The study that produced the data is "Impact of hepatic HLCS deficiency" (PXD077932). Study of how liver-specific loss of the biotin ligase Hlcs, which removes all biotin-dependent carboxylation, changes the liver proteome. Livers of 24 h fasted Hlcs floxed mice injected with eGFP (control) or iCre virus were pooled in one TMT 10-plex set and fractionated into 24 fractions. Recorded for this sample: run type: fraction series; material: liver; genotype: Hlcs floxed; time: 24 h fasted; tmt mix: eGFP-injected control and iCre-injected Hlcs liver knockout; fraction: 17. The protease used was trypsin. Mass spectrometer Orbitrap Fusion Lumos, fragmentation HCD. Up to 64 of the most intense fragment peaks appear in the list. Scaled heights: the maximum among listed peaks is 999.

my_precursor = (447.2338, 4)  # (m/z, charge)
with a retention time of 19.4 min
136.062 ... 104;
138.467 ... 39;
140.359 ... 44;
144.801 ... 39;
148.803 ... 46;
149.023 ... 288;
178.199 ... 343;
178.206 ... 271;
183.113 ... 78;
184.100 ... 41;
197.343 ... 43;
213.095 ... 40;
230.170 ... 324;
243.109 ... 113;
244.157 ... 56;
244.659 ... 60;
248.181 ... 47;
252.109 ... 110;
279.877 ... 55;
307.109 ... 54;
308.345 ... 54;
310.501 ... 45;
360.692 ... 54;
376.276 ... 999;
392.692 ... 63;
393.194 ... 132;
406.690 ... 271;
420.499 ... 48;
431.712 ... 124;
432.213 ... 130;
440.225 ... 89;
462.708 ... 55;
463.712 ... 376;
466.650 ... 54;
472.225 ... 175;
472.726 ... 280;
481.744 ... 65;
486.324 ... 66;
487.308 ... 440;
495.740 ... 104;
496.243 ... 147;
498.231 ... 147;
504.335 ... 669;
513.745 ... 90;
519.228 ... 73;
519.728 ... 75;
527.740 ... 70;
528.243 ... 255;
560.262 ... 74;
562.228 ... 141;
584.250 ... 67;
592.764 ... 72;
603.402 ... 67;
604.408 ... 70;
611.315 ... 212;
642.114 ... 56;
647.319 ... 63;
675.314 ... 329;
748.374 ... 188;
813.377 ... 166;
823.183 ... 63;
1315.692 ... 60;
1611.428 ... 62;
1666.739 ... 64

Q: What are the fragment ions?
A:
  376.276 y1
  504.335 y2
  603.402 y3
  562.228 b4
  675.314 b5
  406.690 b6++
  463.712 b7++
  527.740 b8++
  486.324 y2-H2O
  487.308 y2-NH3
  244.157 y2-NH3++
  498.231 b4-CH4SO
  611.315 b5-CH4SO
  748.374 b6-CH4SO
  519.228 b8-NH3++
  647.319 a5
  230.170 tag ion
  519.728 b8-NH3++ iso1

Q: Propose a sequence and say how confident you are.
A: RM[Oxidation]EELHNQEVQK[TMT6plex], near certain

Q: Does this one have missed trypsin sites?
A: 1, namely after R1.

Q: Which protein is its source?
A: Non-POU domain-containing octamer-binding protein (Nono, Q99K48), residues 327 to 338.

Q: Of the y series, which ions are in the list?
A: y1, y2 and y3.